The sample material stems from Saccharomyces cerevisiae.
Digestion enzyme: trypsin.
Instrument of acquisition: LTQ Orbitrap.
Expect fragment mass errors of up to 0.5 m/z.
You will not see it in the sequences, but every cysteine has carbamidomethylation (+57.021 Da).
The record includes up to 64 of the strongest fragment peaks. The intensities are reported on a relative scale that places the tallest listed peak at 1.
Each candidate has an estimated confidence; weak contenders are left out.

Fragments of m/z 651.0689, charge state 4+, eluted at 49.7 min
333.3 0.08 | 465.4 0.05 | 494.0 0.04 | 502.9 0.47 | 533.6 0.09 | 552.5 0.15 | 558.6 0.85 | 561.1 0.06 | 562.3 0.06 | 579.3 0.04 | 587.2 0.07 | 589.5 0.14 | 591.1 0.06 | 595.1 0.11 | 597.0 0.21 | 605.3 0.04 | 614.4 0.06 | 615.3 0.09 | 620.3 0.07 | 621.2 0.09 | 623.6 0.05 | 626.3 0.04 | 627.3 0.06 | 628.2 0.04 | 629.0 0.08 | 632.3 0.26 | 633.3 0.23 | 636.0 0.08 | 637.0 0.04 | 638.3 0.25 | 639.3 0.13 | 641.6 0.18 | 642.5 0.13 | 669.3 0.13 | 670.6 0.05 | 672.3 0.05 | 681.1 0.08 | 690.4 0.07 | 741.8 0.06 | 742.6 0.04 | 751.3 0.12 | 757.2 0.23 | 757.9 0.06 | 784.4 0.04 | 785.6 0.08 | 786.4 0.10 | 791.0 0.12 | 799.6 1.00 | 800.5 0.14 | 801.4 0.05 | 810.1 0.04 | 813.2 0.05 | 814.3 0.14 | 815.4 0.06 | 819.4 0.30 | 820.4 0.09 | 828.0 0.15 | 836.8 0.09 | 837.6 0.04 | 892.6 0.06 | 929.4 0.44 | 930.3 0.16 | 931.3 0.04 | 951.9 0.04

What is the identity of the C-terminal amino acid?
Lysine, i.e. K.

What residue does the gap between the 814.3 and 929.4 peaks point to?
The step is 115.1; aspartate (D) has residue mass 115.0 and matches it.

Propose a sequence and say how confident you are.
REYLHDDSRPVNDGKEELDSVK
ID confidence: 0.99

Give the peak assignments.
y3 at 333.3 | y6 at 690.4 | y7 at 819.4 | y9^2 at 502.9 | y15^2 at 836.8 | y15^3 at 558.6 | y17^2 at 951.9 | b6 at 814.3 | b7 at 929.4 | b12^2 at 741.8 | b13^2 at 799.6 | b15^3 at 595.1 | b19^3 at 757.2 | a6 or b20^3 at 786.4 | b14^2 or y15-H2O^2 at 828.0 | b6 M+1 at 815.4 | y7 M+1 at 820.4 | b7 M+1 at 930.3

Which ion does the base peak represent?
m/z 799.6 corresponds to b13^2, i.e. the first 13 residues (REYLHDDSRPVND), charge 2+.

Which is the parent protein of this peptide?
Chitin synthase 1 (CHS1, P08004), residues 280 to 301.

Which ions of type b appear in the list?
b6, b7, b12, b13, b15 and b19.

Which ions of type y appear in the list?
y3, y6, y7, y9, y15 and y17.